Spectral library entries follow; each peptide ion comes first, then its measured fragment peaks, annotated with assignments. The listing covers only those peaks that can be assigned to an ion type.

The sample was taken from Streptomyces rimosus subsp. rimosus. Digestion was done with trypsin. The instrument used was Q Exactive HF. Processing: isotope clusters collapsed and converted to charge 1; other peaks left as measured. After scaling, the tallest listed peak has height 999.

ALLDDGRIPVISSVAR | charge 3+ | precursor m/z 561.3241
143.118 : 38 "int VA-CO"
157.134 : 395 "a2"
158.092 : 47 "y1-NH3"
171.113 : 71 "int VA"
175.119 : 276 "y1"
185.129 : 207 "b2"
185.165 : 115 "int VI-CO"
197.128 : 65 "int PV"
201.123 : 73 "int IS"
213.159 : 35 "int VI"
229.118 : 38 "int LD"
519.289 : 171 "y5"
632.377 : 142 "y6"
828.494 : 188 "y8"
1154.705 : 490 "y11"
1269.730 : 445 "y12"
1384.756 : 556 "y13"
1497.841 : 999 "y14"
Conf.: 99%